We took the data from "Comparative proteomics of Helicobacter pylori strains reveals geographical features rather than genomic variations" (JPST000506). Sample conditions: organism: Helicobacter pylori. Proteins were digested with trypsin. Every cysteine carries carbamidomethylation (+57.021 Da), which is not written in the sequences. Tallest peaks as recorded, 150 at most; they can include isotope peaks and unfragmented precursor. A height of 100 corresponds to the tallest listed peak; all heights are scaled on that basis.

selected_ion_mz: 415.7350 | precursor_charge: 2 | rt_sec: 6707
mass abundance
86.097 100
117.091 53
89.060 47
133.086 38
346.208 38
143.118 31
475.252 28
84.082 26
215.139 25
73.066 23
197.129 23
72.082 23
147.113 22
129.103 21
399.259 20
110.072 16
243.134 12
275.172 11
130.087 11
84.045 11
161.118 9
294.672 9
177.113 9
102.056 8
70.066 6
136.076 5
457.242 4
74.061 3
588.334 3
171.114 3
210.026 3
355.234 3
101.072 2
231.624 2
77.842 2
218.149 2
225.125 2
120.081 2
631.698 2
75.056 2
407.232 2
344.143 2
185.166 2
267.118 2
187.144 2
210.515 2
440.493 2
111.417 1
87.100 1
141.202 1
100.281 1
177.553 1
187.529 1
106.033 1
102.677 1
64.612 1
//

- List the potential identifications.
  ELLEAGAK
Chance of being right: 0.99
Could also be: none

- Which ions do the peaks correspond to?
  84.05 is immonium E-H2O; 84.08 is immonium K-NH3; 86.10 is immonium L/I; 87.10 is immonium L/I 13C; 102.06 is a1; 129.10 is y1-H2O; 130.09 is y1-NH3; 147.11 is y1; 215.14 is a2; 218.15 is y2; 225.13 is b2-H2O; 243.13 is b2; 275.17 is y3; 294.67 is y6^2; 346.21 is y4; 457.24 is y5-H2O; 475.25 is y5; 588.33 is y6

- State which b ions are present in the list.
  b2.

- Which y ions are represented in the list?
  y1, y2, y3, y4, y5 and y6.

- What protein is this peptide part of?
  Acetone carboxylase subunit beta (BB406_06760, A0AAE5P038, Helicobacter pylori), residues 164 to 171; it is shared, with other genes numbering 33.

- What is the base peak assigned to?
  The ion immonium L/I gives the peak at m/z 86.097; it corresponds to the immonium ion of leucine or isoleucine.